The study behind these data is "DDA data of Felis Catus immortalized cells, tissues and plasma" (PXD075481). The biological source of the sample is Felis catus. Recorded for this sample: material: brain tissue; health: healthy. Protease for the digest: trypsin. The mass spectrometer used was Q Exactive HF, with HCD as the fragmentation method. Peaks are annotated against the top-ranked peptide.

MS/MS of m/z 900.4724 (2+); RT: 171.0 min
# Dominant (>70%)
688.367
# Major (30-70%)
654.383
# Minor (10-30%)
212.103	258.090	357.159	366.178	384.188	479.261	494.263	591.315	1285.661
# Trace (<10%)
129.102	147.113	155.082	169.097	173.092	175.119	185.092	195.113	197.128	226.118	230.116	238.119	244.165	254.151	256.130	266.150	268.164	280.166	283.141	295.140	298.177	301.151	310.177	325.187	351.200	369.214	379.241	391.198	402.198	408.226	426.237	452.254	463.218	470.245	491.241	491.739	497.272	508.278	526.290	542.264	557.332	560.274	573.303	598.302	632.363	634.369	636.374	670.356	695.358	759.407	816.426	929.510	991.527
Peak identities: y1-18 129.102; y1 147.113; internal AT-18 155.082; internal AP 169.097; internal AT 173.092; internal PS 185.092; internal PP 195.113; b3-18 212.103; internal GAP 226.118; b3 230.116; internal PC(cam) 258.090; internal APP 266.150; b4-18 283.141; b4 301.151; y2 310.177; internal PC(cam)V 357.159; b5-18 384.188; b5 402.198; internal LPC(cam)V 470.245; y4 494.263; b6-18 497.272; internal PPPSY 542.264; y5-18 573.303; y5 591.315; internal PC(cam)VLGA 598.302; y6-18 670.356; y6 688.367; y7 759.407; y8 816.426; y9 929.510; y12 1285.661
Best match: GATATLPC(cam)VLGAPPPSYK, near certain
PTMs: carbamidomethylation on C8
Theoretical neutral mass: 1798.9288 Da
Cleavages seen: 12 of 17
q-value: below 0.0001
Protein: Hyaluronan and proteoglycan link protein 2 (HAPLN2, A0ABI7WR14)
Residues: 51-68
Protein's organism: Felis catus
Neutral mass: 1798.930 Da